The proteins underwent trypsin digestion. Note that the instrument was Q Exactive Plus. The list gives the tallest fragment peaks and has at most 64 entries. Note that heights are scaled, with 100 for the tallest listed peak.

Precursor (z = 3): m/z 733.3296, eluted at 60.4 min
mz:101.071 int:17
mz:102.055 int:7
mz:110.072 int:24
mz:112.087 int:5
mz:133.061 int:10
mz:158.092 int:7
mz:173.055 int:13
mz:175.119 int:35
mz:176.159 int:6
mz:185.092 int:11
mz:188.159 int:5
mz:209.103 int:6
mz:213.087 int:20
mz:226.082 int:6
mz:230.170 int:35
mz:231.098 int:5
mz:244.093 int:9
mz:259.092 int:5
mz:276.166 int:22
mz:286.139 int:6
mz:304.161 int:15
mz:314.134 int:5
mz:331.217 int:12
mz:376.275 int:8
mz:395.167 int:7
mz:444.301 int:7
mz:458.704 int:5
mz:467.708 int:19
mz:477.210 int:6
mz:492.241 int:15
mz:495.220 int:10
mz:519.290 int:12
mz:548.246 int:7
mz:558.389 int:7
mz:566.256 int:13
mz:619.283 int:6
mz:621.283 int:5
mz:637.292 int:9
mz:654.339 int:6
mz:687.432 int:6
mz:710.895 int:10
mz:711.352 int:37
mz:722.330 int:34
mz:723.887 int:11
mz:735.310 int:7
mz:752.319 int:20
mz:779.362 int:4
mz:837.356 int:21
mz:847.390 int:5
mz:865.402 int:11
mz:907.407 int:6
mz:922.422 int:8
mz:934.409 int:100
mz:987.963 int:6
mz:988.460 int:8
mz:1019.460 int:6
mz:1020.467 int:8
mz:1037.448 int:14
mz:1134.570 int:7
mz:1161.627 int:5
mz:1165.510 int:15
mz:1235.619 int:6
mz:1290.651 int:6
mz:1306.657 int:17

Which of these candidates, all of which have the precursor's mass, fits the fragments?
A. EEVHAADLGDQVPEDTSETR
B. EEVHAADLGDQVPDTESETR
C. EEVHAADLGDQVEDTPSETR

Option B: EEVHAADLGDQVPDTESETR. Matched b and y ions per candidate: 15 for A, 17 for B and 14 for C.

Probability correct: 99%
Labelled peaks: [(934.409, "y8"), (175.119, "y1"), (722.330, "y6"), (110.072, "imm H"), (276.166, "y2"), (837.356, "y7"), (213.087, "int PD"), (752.319, "b7"), (467.708, "y8++"), (101.071, "imm Q"), (492.241, "y4"), (1165.510, "b11"), (1037.448, "b10"), (173.055, "int GD"), (566.256, "b5"), (865.402, "b8"), (185.092, "int PD-CO"), (495.220, "b4"), (244.093, "int DQ"), (637.292, "b6"), (922.422, "b9"), (158.092, "y1-NH3"), (548.246, "b5-H2O"), (395.167, "int HAAD"), (102.055, "a1"), (619.283, "b6-H2O"), (477.210, "b4-H2O"), (286.139, "int DLG"), (209.103, "int HA"), (847.390, "b8-H2O"), (231.098, "a2"), (621.283, "y5"), (314.134, "int PDT"), (458.704, "y8-H2O++"), (112.087, "imm R-NH3"), (259.092, "b2")]